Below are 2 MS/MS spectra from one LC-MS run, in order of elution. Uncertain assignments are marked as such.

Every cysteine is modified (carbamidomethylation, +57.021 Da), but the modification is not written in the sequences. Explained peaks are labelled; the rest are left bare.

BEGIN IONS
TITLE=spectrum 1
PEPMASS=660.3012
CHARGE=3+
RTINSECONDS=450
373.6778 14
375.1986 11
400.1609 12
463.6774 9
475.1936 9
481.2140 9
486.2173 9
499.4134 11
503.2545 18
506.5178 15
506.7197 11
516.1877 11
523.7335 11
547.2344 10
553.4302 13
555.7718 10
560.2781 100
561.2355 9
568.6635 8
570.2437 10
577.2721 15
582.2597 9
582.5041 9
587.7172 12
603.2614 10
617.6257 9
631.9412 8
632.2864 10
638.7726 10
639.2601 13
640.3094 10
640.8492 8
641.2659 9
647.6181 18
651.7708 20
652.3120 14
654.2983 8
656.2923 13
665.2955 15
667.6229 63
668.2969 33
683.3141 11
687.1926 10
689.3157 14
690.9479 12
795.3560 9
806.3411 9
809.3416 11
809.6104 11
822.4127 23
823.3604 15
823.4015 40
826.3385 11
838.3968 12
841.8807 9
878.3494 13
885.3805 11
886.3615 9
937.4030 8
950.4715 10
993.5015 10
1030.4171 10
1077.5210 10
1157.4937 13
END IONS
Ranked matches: no peptide assigned
Measured neutral mass: 1977.882 Da

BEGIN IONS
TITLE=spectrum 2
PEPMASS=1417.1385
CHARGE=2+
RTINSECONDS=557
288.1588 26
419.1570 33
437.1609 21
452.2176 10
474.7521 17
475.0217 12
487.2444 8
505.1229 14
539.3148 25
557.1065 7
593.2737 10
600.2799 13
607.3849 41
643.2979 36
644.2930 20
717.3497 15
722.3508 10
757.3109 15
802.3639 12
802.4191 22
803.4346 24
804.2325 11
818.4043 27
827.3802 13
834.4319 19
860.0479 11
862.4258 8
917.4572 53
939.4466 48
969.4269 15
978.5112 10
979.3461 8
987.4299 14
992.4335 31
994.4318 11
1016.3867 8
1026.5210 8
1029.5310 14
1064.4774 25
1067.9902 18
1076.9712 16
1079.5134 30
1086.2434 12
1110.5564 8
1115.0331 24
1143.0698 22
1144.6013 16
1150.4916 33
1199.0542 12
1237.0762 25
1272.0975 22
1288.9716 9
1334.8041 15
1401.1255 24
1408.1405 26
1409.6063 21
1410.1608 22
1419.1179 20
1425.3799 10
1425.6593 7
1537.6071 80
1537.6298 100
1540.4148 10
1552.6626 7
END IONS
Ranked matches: unknown
Measured neutral mass: 2832.262 Da

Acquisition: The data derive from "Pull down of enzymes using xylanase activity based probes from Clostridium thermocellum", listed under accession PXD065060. Sample species: Acetivibrio thermocellus DSM 2360. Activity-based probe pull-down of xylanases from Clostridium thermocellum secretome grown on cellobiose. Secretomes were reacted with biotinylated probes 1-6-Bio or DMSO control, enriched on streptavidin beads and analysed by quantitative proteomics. Sample details: strain: DSM 2360; material: secretome; medium: MTC medium with cellobiose. The proteins were cleaved with trypsin. MS instrument: timsTOF HT.